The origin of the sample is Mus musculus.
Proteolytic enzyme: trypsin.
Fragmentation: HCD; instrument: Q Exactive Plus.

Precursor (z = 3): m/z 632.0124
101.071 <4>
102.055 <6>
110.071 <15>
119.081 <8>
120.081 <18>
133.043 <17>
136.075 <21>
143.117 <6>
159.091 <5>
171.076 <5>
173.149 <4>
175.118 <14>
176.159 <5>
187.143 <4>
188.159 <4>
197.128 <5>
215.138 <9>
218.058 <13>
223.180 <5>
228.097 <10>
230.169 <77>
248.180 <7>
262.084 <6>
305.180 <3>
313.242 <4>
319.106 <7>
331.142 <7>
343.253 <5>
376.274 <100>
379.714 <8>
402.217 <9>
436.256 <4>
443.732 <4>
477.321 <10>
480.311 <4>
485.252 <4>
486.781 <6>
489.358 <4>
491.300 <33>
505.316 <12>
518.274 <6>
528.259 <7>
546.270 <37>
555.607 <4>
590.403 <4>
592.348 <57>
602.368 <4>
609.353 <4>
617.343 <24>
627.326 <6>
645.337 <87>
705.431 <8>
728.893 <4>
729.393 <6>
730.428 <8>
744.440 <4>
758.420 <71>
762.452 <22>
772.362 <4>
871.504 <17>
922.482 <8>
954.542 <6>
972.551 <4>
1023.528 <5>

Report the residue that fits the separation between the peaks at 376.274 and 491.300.
The observed gap, 115.026, agrees with the residue mass of aspartate (D), 115.027.

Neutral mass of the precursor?
(m/z − 1.00728) × 3 = 1893.015 Da.

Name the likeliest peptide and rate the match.
  (tmt)-GDGSVLLTC(cam)GLTDK(tmt) (prob. 99%)

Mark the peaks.
Imm-C(cam)	133.04
int(LT-CO)	187.14
int(LT-H2O)	197.13
int(LT)	215.14
int(C(cam)G)	218.06
intact tag	230.17
int(TC(cam))	262.08
int(TC(cam)G)	319.11
int(C(cam)GL)	331.14
y1	376.27
b2	402.22
y2	491.30
a4	518.27
b4-H2O	528.26
b4	546.27
y3	592.35
a5	617.34
b5-H2O	627.33
b5	645.34
y4	705.43
a6	730.43
y5-H2O	744.44
b6	758.42
y5	762.45
b7	871.50
y6	922.48
b8-H2O	954.54
b8	972.55
y7	1023.53